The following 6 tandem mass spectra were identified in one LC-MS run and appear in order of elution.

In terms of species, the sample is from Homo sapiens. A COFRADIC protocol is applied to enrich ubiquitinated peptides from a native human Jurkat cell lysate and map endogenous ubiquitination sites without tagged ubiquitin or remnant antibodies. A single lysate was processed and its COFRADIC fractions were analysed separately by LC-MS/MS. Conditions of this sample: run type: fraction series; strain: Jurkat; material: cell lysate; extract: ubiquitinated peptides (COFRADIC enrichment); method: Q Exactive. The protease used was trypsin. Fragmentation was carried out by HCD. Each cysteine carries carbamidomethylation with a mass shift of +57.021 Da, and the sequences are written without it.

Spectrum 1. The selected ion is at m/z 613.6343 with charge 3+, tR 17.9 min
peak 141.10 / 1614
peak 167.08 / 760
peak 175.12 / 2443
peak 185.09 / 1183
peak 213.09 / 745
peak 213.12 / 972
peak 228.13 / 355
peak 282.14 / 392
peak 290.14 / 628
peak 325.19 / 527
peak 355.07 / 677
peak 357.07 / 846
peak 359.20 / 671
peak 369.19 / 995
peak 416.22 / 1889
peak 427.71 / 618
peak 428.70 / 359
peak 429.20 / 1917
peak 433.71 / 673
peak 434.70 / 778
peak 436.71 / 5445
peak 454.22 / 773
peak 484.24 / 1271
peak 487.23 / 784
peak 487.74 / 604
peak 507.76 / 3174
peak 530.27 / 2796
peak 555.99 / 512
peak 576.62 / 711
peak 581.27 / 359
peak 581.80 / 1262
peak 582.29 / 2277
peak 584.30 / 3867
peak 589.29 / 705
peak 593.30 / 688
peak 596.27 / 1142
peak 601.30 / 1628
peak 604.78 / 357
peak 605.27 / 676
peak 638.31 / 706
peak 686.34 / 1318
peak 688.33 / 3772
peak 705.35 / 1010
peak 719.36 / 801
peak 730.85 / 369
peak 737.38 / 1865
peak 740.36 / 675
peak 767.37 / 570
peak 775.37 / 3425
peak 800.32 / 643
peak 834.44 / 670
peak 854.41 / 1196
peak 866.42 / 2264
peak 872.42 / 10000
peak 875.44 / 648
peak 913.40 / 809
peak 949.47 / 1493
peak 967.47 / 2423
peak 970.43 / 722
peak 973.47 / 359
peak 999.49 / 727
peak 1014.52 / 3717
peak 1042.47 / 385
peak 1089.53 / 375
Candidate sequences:
* [Acetyl]-VPSEGPKETPSSANGPSR, probability 0.99
Modifications: acetylation on the N-terminus
Observed mass: 1837.881 Da
Stretches of unproven order: V1-K7, P16-S17
What each peak is:
175.12: y1
359.20: y3
416.22: y4
530.27: y5
601.30: y6
688.33: y7
775.37: y8
872.42: y9
436.71: y9(2+)
973.47: y10
487.23: y10(2+)
737.38: b7
369.19: b7(2+)
866.42: b8
433.71: b8(2+)
967.47: b9
484.24: b9(2+)
854.41: y9-H2O
427.71: y9-H2O(2+)
719.36: b7-H2O
949.47: b9-H2O
167.08: internal PS-H2O
185.09: internal PS

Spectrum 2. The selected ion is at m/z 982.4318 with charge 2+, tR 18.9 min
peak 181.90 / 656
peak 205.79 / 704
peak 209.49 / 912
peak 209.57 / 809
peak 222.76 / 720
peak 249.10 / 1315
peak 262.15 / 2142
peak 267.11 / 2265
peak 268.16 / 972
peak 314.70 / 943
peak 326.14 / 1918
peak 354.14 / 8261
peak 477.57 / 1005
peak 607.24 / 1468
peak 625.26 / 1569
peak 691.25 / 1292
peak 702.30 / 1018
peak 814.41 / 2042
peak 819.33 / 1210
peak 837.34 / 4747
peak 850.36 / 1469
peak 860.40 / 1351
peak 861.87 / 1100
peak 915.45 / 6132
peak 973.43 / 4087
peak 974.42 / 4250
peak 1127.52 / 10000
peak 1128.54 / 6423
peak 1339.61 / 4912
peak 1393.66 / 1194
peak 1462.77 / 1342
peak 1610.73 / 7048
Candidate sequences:
* [Acetyl]-SHSPSSPDPDTPSPVGDSR, probability 0.90
Modifications: acetylation on the N-terminus
Observed mass: 1962.849 Da
Stretches of unproven order: S1-H2, P4-S6, P7-D8, P9-D10, P12-D17, S18-R19
What each peak is:
262.15: y2
814.41: y8
915.45: y9
1127.52: y11
1339.61: y13
1610.73: y16
267.11: b2
354.14: b3
625.26: b6
837.34: b8
249.10: b2-H2O
607.24: b6-H2O
819.33: b8-H2O
326.14: a3
973.43: precursor-H2O(2+)

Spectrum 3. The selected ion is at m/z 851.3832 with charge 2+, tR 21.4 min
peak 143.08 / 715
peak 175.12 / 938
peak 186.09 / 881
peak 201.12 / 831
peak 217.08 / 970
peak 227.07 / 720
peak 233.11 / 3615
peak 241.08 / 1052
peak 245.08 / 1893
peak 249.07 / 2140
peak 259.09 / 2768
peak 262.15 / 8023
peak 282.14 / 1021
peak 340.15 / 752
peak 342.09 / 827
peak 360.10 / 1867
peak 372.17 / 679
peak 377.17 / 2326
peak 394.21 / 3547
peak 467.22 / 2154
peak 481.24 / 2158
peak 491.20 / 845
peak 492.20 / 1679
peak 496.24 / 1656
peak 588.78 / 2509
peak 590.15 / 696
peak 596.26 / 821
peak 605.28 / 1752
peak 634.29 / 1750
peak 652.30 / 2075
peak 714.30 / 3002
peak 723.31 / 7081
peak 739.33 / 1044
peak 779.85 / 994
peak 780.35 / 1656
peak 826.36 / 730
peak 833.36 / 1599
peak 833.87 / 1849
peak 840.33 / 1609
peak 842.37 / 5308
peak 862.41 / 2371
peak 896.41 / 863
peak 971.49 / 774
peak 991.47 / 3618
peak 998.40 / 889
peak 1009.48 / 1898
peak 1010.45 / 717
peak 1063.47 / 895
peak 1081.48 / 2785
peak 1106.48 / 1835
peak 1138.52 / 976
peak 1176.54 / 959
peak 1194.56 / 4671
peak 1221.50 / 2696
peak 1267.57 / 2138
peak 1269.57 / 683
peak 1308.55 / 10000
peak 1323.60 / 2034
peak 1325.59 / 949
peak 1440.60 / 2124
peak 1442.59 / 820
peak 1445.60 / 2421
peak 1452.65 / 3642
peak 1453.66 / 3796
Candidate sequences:
* [Acetyl]-TLHSDDEGTVLDDSR, probability 0.99
Modifications: acetylation on the N-terminus
Observed mass: 1700.752 Da
Stretches of unproven order: G8-T9
What each peak is:
175.12: y1
262.15: y2
377.17: y3
492.20: y4
605.28: y5
862.41: y8
991.47: y9
496.24: y9(2+)
1106.48: y10
1221.50: y11
1308.55: y12
1445.60: y13
723.31: y13(2+)
779.85: y14(2+)
394.21: b3
481.24: b4
596.26: b5
840.33: b7
998.40: b9
1325.59: b12
1440.60: b13
714.30: y13-H2O(2+)
842.37: precursor-H2O(2+)
201.12: internal TV
217.08: internal DE-CO
227.07: internal DE-H2O
245.08: internal DE
342.09: internal DDE-H2O
360.10: internal DDE
780.35: y14(2+) isotope

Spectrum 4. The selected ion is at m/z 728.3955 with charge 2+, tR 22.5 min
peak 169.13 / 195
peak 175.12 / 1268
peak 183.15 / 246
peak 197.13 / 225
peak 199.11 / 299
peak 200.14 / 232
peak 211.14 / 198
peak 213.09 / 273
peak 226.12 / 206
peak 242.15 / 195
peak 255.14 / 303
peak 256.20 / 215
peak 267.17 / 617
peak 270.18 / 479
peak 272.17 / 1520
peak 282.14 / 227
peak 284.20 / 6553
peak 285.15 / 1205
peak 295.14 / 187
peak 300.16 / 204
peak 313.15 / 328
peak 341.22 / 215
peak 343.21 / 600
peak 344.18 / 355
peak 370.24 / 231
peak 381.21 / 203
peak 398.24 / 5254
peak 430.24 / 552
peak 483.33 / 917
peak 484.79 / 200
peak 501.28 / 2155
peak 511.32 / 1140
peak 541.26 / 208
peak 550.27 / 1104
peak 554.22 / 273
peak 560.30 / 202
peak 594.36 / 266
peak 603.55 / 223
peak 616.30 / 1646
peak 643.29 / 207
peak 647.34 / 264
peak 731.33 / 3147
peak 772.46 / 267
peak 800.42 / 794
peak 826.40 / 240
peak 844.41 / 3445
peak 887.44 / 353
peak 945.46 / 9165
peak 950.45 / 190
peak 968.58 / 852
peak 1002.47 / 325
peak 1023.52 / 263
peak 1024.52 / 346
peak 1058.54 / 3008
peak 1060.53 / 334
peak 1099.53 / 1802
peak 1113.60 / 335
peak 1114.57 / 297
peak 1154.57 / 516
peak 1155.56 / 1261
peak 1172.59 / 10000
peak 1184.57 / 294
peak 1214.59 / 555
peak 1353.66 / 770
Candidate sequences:
* [Acetyl]-LKNITLDDASAPR, probability 0.95
Modifications: acetylation on the N-terminus
Observed mass: 1454.776 Da
Stretches of unproven order: L1-K2
What each peak is:
175.12: y1
272.17: y2
343.21: y3
430.24: y4
501.28: y5
616.30: y6
731.33: y7
844.41: y8
945.46: y9
1058.54: y10
1172.59: y11
284.20: b2
398.24: b3
511.32: b4
255.14: y2-NH3
826.40: y8-H2O
1154.57: y11-H2O
1155.56: y11-NH3
267.17: b2-NH3
381.21: b3-NH3
594.36: b5-H2O
256.20: a2
370.24: a3
483.33: a4

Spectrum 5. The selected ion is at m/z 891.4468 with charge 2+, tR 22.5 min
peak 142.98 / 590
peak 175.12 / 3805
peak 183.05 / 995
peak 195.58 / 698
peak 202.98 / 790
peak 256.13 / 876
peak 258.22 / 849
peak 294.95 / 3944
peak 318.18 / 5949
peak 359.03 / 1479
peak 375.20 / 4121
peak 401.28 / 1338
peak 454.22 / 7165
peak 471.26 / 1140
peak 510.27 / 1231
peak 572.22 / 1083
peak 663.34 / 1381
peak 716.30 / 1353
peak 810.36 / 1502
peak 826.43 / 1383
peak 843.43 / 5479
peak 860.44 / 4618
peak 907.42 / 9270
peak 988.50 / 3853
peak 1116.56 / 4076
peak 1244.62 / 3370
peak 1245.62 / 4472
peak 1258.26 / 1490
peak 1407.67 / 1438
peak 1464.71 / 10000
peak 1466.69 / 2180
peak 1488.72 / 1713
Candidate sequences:
* [Acetyl]-FKGYQQQDSQELLR, probability 0.99
Modifications: acetylation on the N-terminus
Observed mass: 1780.879 Da
Stretches of unproven order: F1-K2, D8-E11
What each peak is:
175.12: y1
401.28: y3
860.44: y7
988.50: y8
1116.56: y9
1244.62: y10
1407.67: y11
1464.71: y12
318.18: b2
375.20: b3
1245.62: y10 isotope

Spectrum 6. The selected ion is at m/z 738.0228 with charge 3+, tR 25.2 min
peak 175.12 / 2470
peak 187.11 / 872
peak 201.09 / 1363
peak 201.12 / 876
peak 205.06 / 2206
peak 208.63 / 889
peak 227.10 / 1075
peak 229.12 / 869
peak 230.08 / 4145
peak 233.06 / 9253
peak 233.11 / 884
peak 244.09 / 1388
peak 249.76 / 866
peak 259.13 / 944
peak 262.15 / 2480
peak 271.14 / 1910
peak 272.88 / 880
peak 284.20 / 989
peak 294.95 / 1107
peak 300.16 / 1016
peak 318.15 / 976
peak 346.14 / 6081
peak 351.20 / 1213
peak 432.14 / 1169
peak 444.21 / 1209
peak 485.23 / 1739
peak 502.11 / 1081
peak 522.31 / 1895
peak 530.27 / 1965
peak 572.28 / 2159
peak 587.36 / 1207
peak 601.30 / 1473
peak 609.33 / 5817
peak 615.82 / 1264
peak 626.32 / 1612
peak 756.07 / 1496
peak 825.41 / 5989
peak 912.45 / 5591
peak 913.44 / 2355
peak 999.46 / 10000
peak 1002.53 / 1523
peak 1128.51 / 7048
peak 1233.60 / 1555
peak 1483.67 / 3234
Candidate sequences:
* [Carbamyl]-CALLAAQANKESSSESFISR, probability 0.90
Modifications: carbamylation on the N-terminus
Observed mass: 2211.047 Da
Stretches of unproven order: C1-A5, A6-K10, S14-E15, F17-I18
What each peak is:
175.12: y1
262.15: y2
522.31: y4
609.33: y5
825.41: y7
912.45: y8
999.46: y9
1128.51: y10
572.28: b5
201.12: internal IS
271.14: internal AAQ